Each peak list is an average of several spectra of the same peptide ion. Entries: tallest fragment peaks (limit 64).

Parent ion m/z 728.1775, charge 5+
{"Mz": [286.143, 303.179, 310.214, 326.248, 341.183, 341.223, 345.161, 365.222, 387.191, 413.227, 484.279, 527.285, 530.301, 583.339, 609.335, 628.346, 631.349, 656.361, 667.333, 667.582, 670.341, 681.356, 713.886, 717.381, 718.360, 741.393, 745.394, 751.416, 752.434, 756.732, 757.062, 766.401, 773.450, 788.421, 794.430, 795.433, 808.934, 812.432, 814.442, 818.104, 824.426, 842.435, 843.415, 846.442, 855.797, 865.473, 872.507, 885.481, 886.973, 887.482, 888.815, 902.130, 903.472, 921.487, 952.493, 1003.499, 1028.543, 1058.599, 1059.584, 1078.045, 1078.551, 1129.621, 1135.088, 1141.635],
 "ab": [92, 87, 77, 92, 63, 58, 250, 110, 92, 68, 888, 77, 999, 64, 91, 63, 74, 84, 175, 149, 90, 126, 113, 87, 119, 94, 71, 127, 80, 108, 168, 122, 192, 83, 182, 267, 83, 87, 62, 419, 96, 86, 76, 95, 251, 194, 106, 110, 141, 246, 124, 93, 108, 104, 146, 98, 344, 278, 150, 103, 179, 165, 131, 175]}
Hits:
1) VKETPN(deam)ATWPVHAVITNSTYDGLLYNTDFIKK (prob. 0.90)
Modified residues: deamidation on N6 | Bond coverage: 13 of 31 | From protein: Inducible lysine decarboxylase (cadA, P0A9H3) | Location: 289-320 | Organism: Escherichia coli | Residues the ladder does not order: V1-N6, P10-H12, A13-V14, I15-T16, N17-T19, G22-L23, L24-Y25, T27-K32
Explained peaks:
751.416	y6
865.473	y7
1141.635	y9
656.361	y11^2
713.886	y12^2
795.433	y13^2
631.349	y16^3
670.341	b6
741.393	b7
842.435	b8
1028.543	b9
681.356	b12^2
766.401	b14^2
1129.621	y20-H2O^2
824.426	b8-H2O
814.442	b15-NH3^2
921.487	b17-H2O^2
286.143	int(DGL)

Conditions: Sample species: Escherichia coli. The fragmentation method was HCD.